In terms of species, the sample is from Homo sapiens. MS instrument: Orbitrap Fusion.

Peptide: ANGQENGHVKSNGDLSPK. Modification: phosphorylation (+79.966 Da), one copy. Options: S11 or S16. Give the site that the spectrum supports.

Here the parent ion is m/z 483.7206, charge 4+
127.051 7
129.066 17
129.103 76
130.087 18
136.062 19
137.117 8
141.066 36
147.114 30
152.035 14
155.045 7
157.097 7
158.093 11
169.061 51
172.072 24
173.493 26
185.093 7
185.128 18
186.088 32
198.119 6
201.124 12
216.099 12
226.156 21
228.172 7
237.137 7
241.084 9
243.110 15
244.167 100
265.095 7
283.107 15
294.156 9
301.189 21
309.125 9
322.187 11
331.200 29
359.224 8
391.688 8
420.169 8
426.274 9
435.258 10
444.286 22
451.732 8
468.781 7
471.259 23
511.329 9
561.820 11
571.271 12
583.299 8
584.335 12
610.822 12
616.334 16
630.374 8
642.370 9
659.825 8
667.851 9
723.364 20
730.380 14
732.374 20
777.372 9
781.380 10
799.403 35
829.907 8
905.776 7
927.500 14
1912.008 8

Checked against y3 at 331.200, y4 at 444.286 and y6 at 616.334: S11 fits, no fit for S16. The modification sits at S11, so the peptide is ANGQENGHVKS(+79.97)NGDLSPK.

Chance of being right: 0.99
Fragment ions: 147.114 = y1, 244.167 = y2, 331.200 = y3, 444.286 = y4, 616.334 = y6, 730.380 = y7, 186.088 = b2, 243.110 = b3, 129.103 = y1-H2O, 130.087 = y1-NH3, 226.156 = y2-H2O, 157.097 = y3-H2O++, 426.274 = y4-H2O, 799.403 = y8-H3PO4, 927.500 = y9-H3PO4, 610.822 = y12-H3PO4++, 667.851 = y13-H3PO4++, 732.374 = y14-H3PO4++, 169.061 = b2-NH3, 158.093 = a2, 172.072 = NG internal, 185.093 = SP internal, 201.124 = LS internal, 228.172 = VK internal, 237.137 = HV internal, 294.156 = GHV internal